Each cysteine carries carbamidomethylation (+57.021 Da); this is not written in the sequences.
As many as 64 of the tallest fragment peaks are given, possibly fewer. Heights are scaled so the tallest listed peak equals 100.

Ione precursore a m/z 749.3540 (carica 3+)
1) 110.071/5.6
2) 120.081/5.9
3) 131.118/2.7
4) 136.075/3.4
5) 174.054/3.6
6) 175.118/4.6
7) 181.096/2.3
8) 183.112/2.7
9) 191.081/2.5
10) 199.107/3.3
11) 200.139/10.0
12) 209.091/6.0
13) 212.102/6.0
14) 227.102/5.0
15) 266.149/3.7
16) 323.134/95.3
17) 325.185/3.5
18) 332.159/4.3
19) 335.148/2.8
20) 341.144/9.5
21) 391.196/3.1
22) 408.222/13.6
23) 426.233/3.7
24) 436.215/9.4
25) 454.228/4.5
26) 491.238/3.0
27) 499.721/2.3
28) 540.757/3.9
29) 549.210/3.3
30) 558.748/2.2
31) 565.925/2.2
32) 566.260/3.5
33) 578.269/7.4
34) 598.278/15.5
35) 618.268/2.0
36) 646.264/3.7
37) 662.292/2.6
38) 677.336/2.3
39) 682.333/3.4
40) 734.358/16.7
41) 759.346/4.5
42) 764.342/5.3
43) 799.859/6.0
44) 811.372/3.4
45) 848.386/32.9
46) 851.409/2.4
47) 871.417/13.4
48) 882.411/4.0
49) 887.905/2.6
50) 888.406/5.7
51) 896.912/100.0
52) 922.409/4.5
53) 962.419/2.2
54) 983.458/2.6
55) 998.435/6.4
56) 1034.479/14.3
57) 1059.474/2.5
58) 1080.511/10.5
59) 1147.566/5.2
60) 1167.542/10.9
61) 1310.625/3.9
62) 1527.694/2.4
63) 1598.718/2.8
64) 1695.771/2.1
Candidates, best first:
#1 EPNLPPAGCYIYHGVSGVCR 99%
Modified residues: only the fixed ones
Formula: C98H148N28O29S2
Calculated monoisotopic mass: 2245.0408 Da
Explained intensity: 74%
Cleavages seen: 16 of 19
Observed mass: 2245.040 Da
Fragment annotation:
110.07	imm. H
136.08	imm. Y
175.12	y1
199.11	a2
209.09	b2-H2O
212.10	internal PN
227.10	b2
266.15	internal PPA
323.13	b3-H2O
325.19	internal PNL
335.15	y2
341.14	b3
426.23	a4
436.22	y8++
454.23	b4
491.24	y4
549.21	internal PAGCY
578.27	y5
646.26	internal PPAGCY
662.29	internal PAGCYI
677.34	y6
734.36	y7
764.34	y13++
799.86	y14++
848.39	y15++
871.42	y8
887.91	y16-H2O++
888.41	y16-NH3++
896.91	y16++
1034.48	y9
1147.57	y10
1310.63	y11
1598.72	y14
1695.77	y15

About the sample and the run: The sample comes from Actinia fragacea. Sample conditions: extract: SDT buffer protein extract, trypsin digest. Cleavage enzyme: trypsin. The peptide ions were fragmented by HCD; the mass spectrometer was Q Exactive HF.